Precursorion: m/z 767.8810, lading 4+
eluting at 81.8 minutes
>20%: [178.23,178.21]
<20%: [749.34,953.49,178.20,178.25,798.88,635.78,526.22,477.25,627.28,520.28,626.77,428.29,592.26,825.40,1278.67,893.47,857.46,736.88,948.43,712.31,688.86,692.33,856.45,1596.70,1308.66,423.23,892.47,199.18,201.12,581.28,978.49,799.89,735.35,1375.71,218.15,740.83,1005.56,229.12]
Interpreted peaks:
- 218.15: y2 +AK
- 428.29: y4 +PI
- 856.45: y8
- 953.49: y9 +P
- 477.25: y9++
- 1278.67: y12 +PVE
- 1375.71: y13 +P
- 736.88: y14++ +P
- 581.28: b5
- 712.31: b6 +M
- 825.40: b7 +I
- 592.26: b10++ +QDD
- 635.78: b11++ +S
- 692.33: b12++ +L
- 749.34: b13++ +N
- 798.88: b14++ +V
- 201.12: y2-NH3
- 626.77: b11-H2O++
- 627.28: b11-NH3++
- 740.83: b13-NH3++
- 520.28: PPPVE internal
- 526.22: PPTDD internal
Proposed sequence: ARTDHMIQDDSLNVPPPVEPPTDDPIAK
Chance of being right: 99%
Modified residues: none
Mass error: +0.9 ppm
Matched intensity: 31%
Bond coverage: 14 of 27
Neutral mass: 3067.495 Da
Order taken from the database: A1-H5, Q8-D10, P17-E19, P21-D24, P25-I26, A27-K28

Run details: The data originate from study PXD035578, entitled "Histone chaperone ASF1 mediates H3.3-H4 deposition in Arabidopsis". Biological source: Arabidopsis thaliana. The study asks whether the Arabidopsis histone chaperone ASF1 works with the HIRA (H3.3) or CAF-1 (H3.1) deposition pathway. Immunoprecipitation-mass spectrometry of tagged ASF1A and ASF1B from inflorescences identified interacting proteins, alongside genetic, chromatin and transcriptomic analyses of asf1 mutants. Sample details: strain: Col-0; method: IP-MS, 140 min gradient, Orbitrap. The proteins were cleaved with trypsin. Spectra were acquired by HCD fragmentation.